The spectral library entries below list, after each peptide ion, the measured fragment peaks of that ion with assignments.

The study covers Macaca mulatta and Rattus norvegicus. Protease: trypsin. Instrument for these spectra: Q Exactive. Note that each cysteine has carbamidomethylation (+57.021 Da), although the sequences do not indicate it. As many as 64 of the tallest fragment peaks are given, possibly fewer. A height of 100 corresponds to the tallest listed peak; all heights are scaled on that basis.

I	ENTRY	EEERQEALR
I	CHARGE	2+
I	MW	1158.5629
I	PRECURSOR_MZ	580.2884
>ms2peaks
84.045 = 19 <imm E-H2O>
84.081 = 44
86.097 = 39 <imm L/I>
101.071 = 12 <imm Q>
102.055 = 25 <a1>
110.071 = 10
112.087 = 22 <imm R-NH3>
113.071 = 5
115.086 = 12
116.070 = 7
129.065 = 8
129.102 = 60
130.086 = 18
147.112 = 28
156.112 = 4
157.108 = 4 <y1-H2O>
157.133 = 9
158.092 = 25 <y1-NH3>
171.112 = 5
173.128 = 9
175.118 = 100 <y1>
185.164 = 10
213.086 = 4
231.097 = 11 <a2>
240.133 = 12
241.080 = 9 <b2-H2O>
244.164 = 7
258.109 = 6 <internal-QE>
258.143 = 11
269.123 = 4
271.176 = 9 <y2-NH3>
272.170 = 14
288.201 = 4 <y2>
305.159 = 5
359.238 = 33 <y3>
378.216 = 4
386.724 = 30 <y6 2+>
392.194 = 4
393.193 = 16
442.238 = 10 <y7-H2O 2+>
443.264 = 17
451.245 = 75 <y7 2+>
488.279 = 15 <y4>
506.762 = 4 <y8-H2O 2+>
515.766 = 21 <y8 2+>
562.311 = 16
562.773 = 4
563.299 = 16
570.796 = 12
571.281 = 71 <prec-H2O 2+>
599.312 = 9 <y5-NH3>
616.340 = 18 <y5>
672.291 = 4 <b5>
755.414 = 13 <y6-NH3>
758.445 = 4
783.319 = 4 <b6-H2O>
801.336 = 20 <b6>
872.368 = 19 <b7>
884.445 = 13 <y7-NH3>
885.509 = 19
957.464 = 15 <a8>
967.432 = 4
985.454 = 20 <b8>
1003.459 = 4
Match probability: 99%

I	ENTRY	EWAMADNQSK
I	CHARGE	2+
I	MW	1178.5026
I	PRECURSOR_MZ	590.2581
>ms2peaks
84.045 = 15 <imm E-H2O>
84.081 = 52 <imm K-NH3>
86.097 = 100
101.071 = 11 <imm Q>
102.055 = 13 <a1>
104.053 = 26 <imm M>
110.071 = 11
113.071 = 8
127.086 = 13
129.102 = 65 <y1-H2O>
130.065 = 44
130.086 = 13 <y1-NH3>
132.077 = 14
136.062 = 14
136.075 = 27
137.008 = 8
147.112 = 22 <y1>
157.060 = 34
157.133 = 35
159.091 = 10 <imm W>
175.089 = 17
175.118 = 19
185.128 = 15
187.085 = 12
203.084 = 10
215.138 = 15
226.118 = 8
234.143 = 14 <y2>
242.148 = 15
243.108 = 11
243.133 = 7
249.158 = 21
270.123 = 42
272.169 = 9
277.153 = 10
280.107 = 18
288.132 = 38 <a2>
298.117 = 56 <b2-H2O>
316.126 = 12 <b2>
341.158 = 15
343.208 = 7
345.176 = 8 <y3-NH3>
369.154 = 57 <b3-H2O>
387.162 = 10 <b3>
388.291 = 8
424.194 = 7
444.251 = 16
476.243 = 26 <y4>
545.305 = 13
645.281 = 10 <y6-NH3>
662.306 = 90 <y6>
692.335 = 8
743.361 = 7
778.487 = 17
793.346 = 52 <y7>
807.364 = 14
864.384 = 65 <y8>
875.405 = 7
931.423 = 25
935.449 = 8
936.445 = 25
937.432 = 7
995.422 = 15
1065.446 = 10
Match probability: 99%

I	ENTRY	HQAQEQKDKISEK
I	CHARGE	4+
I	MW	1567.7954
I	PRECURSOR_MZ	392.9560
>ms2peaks
110.071 = 86 <imm H>
120.080 = 4
129.065 = 5
129.102 = 100 <y1-H2O>
130.086 = 35 <y1-NH3>
136.061 = 2
147.112 = 46 <y1>
155.081 = 5
155.092 = 18
155.104 = 3
169.085 = 3 <b3 2+>
175.118 = 5
183.076 = 5
189.086 = 10 <internal-SE-CO>
200.102 = 3 <internal-QA>
209.091 = 3
217.081 = 6 <internal-SE>
219.101 = 5
226.118 = 11
235.091 = 3
238.639 = 3 <y4 2+>
240.097 = 4
240.133 = 19
241.082 = 8
244.128 = 4 <internal-KD>
248.114 = 4 <b2-H2O>
249.097 = 16 <b2-NH3>
253.143 = 9
258.144 = 12 <y2-H2O>
266.124 = 52 <b2>
276.155 = 10 <y2>
302.123 = 5
319.151 = 28 <b3-H2O>
320.178 = 3
335.007 = 5
337.160 = 26 <b3>
347.097 = 3
353.019 = 3
354.188 = 28
363.186 = 59 <y3>
372.223 = 4 <internal-KDK>
375.129 = 3
424.247 = 4 <y7 2+>
465.219 = 22 <b4>
476.272 = 18 <y4>
479.764 = 10 <y8-NH3 2+>
483.224 = 5 <b8 2+>
535.277 = 4
543.790 = 5 <y9-H2O 2+>
547.272 = 5 <b9 2+>
594.264 = 14 <b5>
604.372 = 5 <y5>
608.314 = 4 <y10-NH3 2+>
719.394 = 15 <y6>
722.333 = 3
723.318 = 3
1032.914 = 3
Match probability: 99%

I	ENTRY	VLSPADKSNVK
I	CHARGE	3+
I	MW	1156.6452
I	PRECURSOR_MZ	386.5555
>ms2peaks
80.656 = 2
84.045 = 2
84.081 = 30 <imm K-NH3>
86.097 = 100 <imm L/I>
86.102 = 3
120.081 = 2
129.102 = 38 <y1-H2O>
130.086 = 20 <y1-NH3>
136.075 = 2
141.102 = 16 <internal-PA-CO>
147.112 = 31 <y1>
155.117 = 2
157.061 = 2
157.084 = 3
157.096 = 32 <internal-SP-CO>
169.096 = 13 <internal-PA>
173.128 = 17 <internal-LS-CO>
175.119 = 7
185.092 = 18 <internal-SP>
185.164 = 69 <a2>
201.122 = 11 <internal-LS>
202.081 = 3 <internal-SN>
213.158 = 20 <b2>
232.139 = 3
238.118 = 4 <internal-SPA-H2O>
246.181 = 3 <y2>
256.129 = 3 <internal-SPA>
262.152 = 2
284.123 = 8 <internal-PAD>
286.180 = 8
301.148 = 2 <internal-SNV>
371.155 = 4 <internal-SPAD>
377.220 = 4
381.209 = 10 <y7 2+>
412.217 = 7 <internal-PADK>
416.259 = 9
420.730 = 4 <y8-H2O 2+>
421.226 = 2 <y8-NH3 2+>
429.736 = 83 <y8 2+>
447.253 = 17 <y4>
456.251 = 3
464.249 = 2 <y9-H2O 2+>
473.251 = 32 <y9 2+>
474.307 = 2
499.254 = 2
541.341 = 3
544.268 = 3
571.354 = 10
572.348 = 8
575.350 = 17 <y5>
613.292 = 3 <internal-PADKSN>
615.306 = 3
690.375 = 31 <y6>
712.357 = 13
743.398 = 4 <y7-H2O>
761.412 = 47 <y7>
771.396 = 2
799.391 = 4
858.463 = 27 <y8>
Match probability: 99%

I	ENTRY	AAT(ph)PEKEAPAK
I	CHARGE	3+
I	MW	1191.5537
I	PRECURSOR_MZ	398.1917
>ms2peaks
84.045 = 37 <imm E-H2O>
84.081 = 67 <imm K-NH3>
97.485 = 9
102.055 = 10 <imm E>
112.087 = 3
115.087 = 84 <a2>
129.102 = 100 <y1-H2O>
130.086 = 39 <y1-NH3>
136.062 = 4
143.081 = 22 <b2>
147.113 = 50 <y1>
153.102 = 12
154.026 = 11
155.081 = 23
158.105 = 4 <y3 2+>
169.097 = 6 <internal-AP>
171.113 = 4
175.119 = 13
181.097 = 14
183.076 = 4
185.090 = 3
199.107 = 15 <internal-PE-CO>
200.139 = 3 <y2-H2O>
201.123 = 5 <y2-NH3>
203.102 = 13
209.091 = 5 <internal-PE-H2O>
218.150 = 24 <y2>
226.117 = 21 <b3-H3PO4>
227.101 = 20 <internal-PE>
240.133 = 4 <internal-APA>
272.172 = 3
297.191 = 4 <y3-H2O>
298.141 = 3 <internal-EAP>
310.139 = 26
315.202 = 55 <y3>
319.660 = 5
324.095 = 10 <b3>
329.182 = 5 <internal-KEA>
348.724 = 6
349.210 = 11
350.198 = 46
352.196 = 6
359.204 = 26
386.239 = 35 <y4>
426.237 = 16 <y8-H2O 2+>
435.239 = 52 <y8 2+>
476.757 = 51 <y9-H3PO4 2+>
481.748 = 6
488.232 = 3
490.755 = 33
497.267 = 5 <y5-H2O>
503.275 = 5
512.277 = 69 <y10-H3PO4 2+>
515.284 = 19 <y5>
555.275 = 12 <internal-PEKEA>
620.303 = 4
636.318 = 5
638.313 = 6
643.372 = 28 <y6>
709.349 = 14 <b7-H3PO4>
772.419 = 16 <y7>
806.395 = 5
869.469 = 19 <y8>
877.434 = 5 <b9-H3PO4>
Match probability: 99%